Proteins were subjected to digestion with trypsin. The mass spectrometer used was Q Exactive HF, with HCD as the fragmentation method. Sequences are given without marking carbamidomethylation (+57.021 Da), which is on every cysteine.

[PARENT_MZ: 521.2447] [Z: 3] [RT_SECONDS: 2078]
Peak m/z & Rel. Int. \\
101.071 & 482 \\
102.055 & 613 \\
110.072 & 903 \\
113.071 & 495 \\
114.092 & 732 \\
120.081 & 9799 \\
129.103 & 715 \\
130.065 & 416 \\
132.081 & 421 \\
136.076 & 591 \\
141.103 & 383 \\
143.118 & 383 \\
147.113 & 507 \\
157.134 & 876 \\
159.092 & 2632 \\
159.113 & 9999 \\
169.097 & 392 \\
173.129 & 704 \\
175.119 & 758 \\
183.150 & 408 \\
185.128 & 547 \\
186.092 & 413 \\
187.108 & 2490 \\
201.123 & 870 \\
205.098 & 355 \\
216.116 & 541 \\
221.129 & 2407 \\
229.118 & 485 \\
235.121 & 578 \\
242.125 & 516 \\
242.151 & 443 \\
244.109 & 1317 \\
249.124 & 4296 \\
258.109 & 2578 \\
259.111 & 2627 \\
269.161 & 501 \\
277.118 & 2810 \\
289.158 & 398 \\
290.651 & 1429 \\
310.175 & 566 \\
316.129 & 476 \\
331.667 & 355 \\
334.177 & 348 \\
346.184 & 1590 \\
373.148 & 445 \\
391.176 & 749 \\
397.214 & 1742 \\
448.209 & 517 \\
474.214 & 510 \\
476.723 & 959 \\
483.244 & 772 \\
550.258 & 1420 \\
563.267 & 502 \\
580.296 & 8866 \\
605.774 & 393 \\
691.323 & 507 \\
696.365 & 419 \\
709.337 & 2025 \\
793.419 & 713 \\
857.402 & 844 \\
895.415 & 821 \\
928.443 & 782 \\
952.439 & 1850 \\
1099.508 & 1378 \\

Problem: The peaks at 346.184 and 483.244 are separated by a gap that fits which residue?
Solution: Peak-to-peak difference 137.060; matches histidine (H), residue mass 137.059.

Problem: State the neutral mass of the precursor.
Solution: M = (m/z − 1.00728) × 3 = 1560.712 Da.

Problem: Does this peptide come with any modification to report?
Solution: No modification to report.

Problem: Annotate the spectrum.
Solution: a2 = 159.113, imm. F = 120.081, y5 = 580.296, int. FE-CO = 249.124, int. FE = 277.118, imm. W = 159.092, b2 = 187.108, y6 = 709.337, y8 = 952.439, y3 = 346.184, y5 2+ = 290.651, y9 2+ = 550.258, y9 = 1099.508, int. GW = 244.109, y8 2+ = 476.723, imm. H = 110.072, y7 = 895.415, y4 = 483.244, y1 = 175.119, int. FGW = 391.176, imm. E = 102.055, int. PH = 235.121, y7 2+ = 448.209, y4 2+ = 242.125, y6-H2O = 691.323, y5-NH3 = 563.267, int. WE = 316.129, int. GWE = 373.148, y10-H2O 2+ = 605.774, b2-H2O = 169.097, int. FG = 205.098, b3 = 334.177

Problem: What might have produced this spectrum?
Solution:
* SVFEFGWEPHGNR [99%]

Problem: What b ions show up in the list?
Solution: b2 and b3.

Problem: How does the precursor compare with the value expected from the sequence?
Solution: The calculated m/z is 521.2443, so the error is +0.8 ppm.

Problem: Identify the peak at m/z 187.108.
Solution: m/z 187.108 = b2; the first 2 residues (SV), charge 1+.